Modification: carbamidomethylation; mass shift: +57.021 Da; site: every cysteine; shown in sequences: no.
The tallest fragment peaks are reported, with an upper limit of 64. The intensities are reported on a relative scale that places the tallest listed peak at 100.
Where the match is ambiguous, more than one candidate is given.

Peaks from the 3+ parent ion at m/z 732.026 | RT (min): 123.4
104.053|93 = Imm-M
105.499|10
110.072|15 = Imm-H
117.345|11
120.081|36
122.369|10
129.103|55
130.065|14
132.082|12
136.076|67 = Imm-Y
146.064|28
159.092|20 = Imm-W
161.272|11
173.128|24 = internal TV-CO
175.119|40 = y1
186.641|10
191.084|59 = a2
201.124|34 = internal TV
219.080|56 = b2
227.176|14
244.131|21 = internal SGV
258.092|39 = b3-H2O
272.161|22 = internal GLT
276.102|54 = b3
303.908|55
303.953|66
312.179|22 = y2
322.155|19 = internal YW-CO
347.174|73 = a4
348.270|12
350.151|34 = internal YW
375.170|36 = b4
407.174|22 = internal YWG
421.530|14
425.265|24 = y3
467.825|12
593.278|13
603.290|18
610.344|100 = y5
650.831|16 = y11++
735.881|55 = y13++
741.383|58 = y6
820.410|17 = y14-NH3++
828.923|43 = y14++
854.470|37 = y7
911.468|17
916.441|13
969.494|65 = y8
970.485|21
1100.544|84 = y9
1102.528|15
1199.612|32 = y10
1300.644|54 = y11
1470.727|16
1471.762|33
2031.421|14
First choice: MSGVYWGLTVMDLMGQLHR
Confidence: 0.99
Modified residues: none
Theoretical neutral mass: 2193.0533 Da
Share of listed intensity explained: 72%
Bond coverage: 15 of 18
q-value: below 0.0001
Protein: Geranylgeranyl transferase type-2 subunit beta (Rabggtb, P53612)
Residues: 55-73
Species: Mus musculus
Precursor neutral mass: 2193.056 Da

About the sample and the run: Source organism: Mus musculus. Recorded for this sample: genotype: wild type; health: healthy. Digestion of the proteins employed trypsin. Spectra were recorded on Q Exactive HF-X using HCD fragmentation.